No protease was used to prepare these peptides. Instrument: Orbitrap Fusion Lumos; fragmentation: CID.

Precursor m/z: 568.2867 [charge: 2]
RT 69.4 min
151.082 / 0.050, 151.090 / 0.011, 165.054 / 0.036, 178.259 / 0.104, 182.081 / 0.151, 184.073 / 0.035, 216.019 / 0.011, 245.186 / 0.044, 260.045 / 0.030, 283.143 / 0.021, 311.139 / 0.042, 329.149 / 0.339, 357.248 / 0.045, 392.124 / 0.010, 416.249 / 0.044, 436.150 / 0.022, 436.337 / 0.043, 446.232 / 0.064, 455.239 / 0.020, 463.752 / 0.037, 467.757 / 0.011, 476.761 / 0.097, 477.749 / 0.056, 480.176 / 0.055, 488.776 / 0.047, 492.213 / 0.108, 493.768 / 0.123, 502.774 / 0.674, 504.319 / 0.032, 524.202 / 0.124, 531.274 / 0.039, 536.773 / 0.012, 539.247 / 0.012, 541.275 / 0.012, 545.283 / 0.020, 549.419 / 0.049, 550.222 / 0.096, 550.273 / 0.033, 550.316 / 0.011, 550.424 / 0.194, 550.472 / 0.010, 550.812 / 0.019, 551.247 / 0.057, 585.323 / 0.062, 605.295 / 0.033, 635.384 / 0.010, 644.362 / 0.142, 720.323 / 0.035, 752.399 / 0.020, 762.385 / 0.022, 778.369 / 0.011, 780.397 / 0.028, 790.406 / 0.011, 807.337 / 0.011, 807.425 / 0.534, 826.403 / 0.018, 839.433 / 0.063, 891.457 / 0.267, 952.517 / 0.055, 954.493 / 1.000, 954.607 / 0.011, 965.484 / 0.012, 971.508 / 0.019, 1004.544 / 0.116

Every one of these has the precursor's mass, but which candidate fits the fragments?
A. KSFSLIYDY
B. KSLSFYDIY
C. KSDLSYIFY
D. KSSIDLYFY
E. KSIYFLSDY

The answer is D, KSSIDLYFY.

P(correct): 99%
Ion assignments: b8+ (954.493) | b7+ (807.425) | y2+ (329.149) | y1+ (182.081) | b6+ (644.362) | y3+ (492.213) | b8++ (477.749) | b4+ (416.249) | y2-H2O+ (311.139) | b5+ (531.274) | y5+ (720.323) | y4+ (605.295) | int. DLYF (539.247)